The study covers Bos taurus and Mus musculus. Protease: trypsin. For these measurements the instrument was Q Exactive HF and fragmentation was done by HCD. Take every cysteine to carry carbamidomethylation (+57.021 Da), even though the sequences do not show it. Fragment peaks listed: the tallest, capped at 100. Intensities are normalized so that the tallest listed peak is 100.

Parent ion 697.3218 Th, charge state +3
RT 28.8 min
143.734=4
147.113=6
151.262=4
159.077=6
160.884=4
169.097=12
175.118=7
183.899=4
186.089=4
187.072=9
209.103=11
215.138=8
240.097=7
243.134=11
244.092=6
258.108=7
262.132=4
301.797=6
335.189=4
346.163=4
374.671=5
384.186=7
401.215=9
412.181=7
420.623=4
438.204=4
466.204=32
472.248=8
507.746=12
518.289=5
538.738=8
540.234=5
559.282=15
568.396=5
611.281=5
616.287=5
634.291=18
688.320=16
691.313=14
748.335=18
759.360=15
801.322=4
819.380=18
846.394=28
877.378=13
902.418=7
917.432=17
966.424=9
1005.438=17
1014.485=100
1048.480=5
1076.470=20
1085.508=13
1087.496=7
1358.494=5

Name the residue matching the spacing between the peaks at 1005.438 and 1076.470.
Observed difference: 71.032. Matching residue: alanine (A). Residue mass: 71.037.

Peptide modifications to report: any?
None.

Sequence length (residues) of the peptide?
Peptide length = 22 residues.

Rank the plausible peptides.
{"HAAGEPAGGEQAPASAESAPER": "99%"}

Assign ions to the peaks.
* 159.077 = internal AS
* 169.097 = internal PA
* 175.118 = y1
* 187.072 = internal GE
* 209.103 = b2
* 240.097 = internal EQ-18
* 244.092 = internal GGE
* 258.108 = internal EQ
* 262.132 = b3-18
* 346.163 = b8^2
* 374.671 = b9^2
* 384.186 = y3-17
* 401.215 = y3
* 412.181 = internal PAGGE
* 466.204 = b5
* 472.248 = y4
* 507.746 = y10^2
* 538.738 = b12^2
* 559.282 = y5
* 616.287 = b7-18
* 634.291 = b7
* 688.320 = y6
* 691.313 = b8
* 748.335 = b9
* 759.360 = y7
* 846.394 = y8
* 877.378 = b10
* 917.432 = y9
* 1005.438 = b11
* 1014.485 = y10
* 1048.480 = a12
* 1076.470 = b12
* 1085.508 = y11

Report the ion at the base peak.
Assignment for m/z 1014.485: y10, i.e. the last 10 residues (PASAESAPER), charge 1+.

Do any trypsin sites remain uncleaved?
No missed sites.